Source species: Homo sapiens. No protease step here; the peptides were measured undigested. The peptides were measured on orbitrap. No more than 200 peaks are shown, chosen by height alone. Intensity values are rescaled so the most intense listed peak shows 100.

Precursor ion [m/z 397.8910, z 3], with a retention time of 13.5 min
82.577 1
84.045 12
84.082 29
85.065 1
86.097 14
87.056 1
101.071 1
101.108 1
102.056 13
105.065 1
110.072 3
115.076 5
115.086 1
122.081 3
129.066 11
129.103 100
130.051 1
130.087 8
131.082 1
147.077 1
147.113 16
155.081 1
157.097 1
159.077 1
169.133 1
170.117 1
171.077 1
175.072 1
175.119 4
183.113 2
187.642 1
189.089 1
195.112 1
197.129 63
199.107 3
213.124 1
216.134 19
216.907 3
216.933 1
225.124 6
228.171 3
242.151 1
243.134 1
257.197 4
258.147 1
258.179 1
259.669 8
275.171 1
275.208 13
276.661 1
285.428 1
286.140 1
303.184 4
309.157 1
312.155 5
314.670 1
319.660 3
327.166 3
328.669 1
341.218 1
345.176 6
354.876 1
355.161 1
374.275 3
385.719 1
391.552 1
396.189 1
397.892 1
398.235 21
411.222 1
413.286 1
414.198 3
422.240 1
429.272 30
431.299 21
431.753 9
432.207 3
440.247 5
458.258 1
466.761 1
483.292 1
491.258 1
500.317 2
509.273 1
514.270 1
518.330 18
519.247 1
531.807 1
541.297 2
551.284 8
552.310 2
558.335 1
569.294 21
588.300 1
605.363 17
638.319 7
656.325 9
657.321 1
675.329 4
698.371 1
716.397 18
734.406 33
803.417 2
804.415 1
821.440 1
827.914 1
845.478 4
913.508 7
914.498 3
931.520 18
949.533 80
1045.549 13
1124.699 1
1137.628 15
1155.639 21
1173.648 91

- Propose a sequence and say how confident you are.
  EISKESSGVKK [99%]

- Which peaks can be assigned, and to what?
  129.103 is y1-H2O, 949.533 is y9, 734.406 is y7, 84.082 is Imm-K-NH3, 569.294 is b5-H2O, 431.299 is y4, 216.134 is int. SK, 716.397 is y7-H2O, 518.330 is y5, 931.520 is y9-H2O, 605.363 is y6, 147.113 is y1, 86.097 is Imm-L/I, 102.056 is a1, 275.208 is y2, 1045.549 is b10, 84.045 is Imm-E-H2O, 656.325 is b6-H2O, 431.753 is y8^2+, 130.087 is y1-NH3, 259.669 is y5^2+, 225.124 is b2-H2O, 345.176 is int. SKE, 440.247 is b4-H2O, 312.155 is b3-H2O, 845.478 is y8-NH3, 303.184 is y6^2+, 257.197 is y2-H2O, 374.275 is y3, 327.166 is int. SKE-H2O, 228.171 is int. VK, 432.207 is int. SKES, 500.317 is y5-H2O, 187.642 is y3^2+, 258.179 is y2-NH3, 397.892 is p^3+, 101.108 is Imm-K, 175.072 is int. SS, 531.807 is y10^2+, 413.286 is y4-H2O, 354.876 is y10^3+, 514.270 is b10-H2O^2+, 258.147 is int. KE, 157.097 is int. GV, 328.669 is b6-H2O^2+, 243.134 is b2, 147.077 is int. SS-CO, 466.761 is y9-NH3^2+, 458.258 is b4